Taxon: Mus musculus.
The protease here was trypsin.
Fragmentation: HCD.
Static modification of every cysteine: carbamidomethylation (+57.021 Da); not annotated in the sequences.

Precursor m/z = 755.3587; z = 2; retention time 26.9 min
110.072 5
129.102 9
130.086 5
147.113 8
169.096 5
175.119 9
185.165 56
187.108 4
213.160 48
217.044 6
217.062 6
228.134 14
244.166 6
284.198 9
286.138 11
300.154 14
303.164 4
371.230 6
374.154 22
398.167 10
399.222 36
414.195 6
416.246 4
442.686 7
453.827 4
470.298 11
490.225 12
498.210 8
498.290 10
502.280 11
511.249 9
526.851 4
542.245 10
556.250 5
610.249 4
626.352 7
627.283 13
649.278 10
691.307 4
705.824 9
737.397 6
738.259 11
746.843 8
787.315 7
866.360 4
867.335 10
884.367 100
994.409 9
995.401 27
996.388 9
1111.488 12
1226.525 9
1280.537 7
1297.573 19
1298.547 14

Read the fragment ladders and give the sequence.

The precursor sits at m/z 755.3587 with charge 2+, so the neutral mass is 1508.703 Da.

With water plus a proton (19.018) as the starting point, the y ladder from the C-terminus reads:
y1 147.113: +128.095 = K
y? 490.225: +343.112 = a gap, left open
y? 627.283: +137.058 = H
y? 787.315: +160.032 = C(+57.02)
y? 884.367: +97.052 = P
y? 1111.488: +227.121 = possibly A + R, or L/I + N, or Q + V (order not shown)
y? 1226.525: +115.037 = D
y? 1297.573: +71.048 = A
Intact peptide (MH+) less the final y ion: 212.14 = possibly L/I + V (order not shown)

b series read N-terminus first; origin at a proton (1.007):
b2 213.160: +212.153 = possibly L/I + V (order not shown)
b3 284.198: +71.038 = A
b4 399.222: +115.024 = D
b5 498.290: +99.068 = V
b6 626.352: +128.062 = Q

From these steps alone: <gap 212.153>ADVQPCH<gap 343.112>K.

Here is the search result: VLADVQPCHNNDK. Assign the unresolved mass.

212.153 Da is VL, whose residues add up to 212.152.
343.112 Da is NND, whose residues add up to 343.113.
Its calculated mass is 1508.704 Da, and the precursor gives 1508.703.

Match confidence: near certain
Peak annotations:
110.072,imm H
129.102,y1-H2O
130.086,y1-NH3
147.113,y1
185.165,a2
213.160,b2
228.134,int. VQ
284.198,b3
286.138,int. ADV
300.154,int. LAD
371.230,a4
399.222,b4
414.195,int. ADVQ
442.686,y7++
470.298,a5
490.225,y4
498.210,y8-NH3++
498.290,b5
556.250,y9++
610.249,y5-NH3
626.352,b6
627.283,y5
649.278,y11++
705.824,y12++
738.259,int. PCHNND
746.843,parent-NH3++
787.315,y6
866.360,y7-H2O
867.335,y7-NH3
884.367,y7
994.409,y8-H2O
995.401,y8-NH3
1111.488,y9
1226.525,y10
1280.537,y11-NH3
1297.573,y11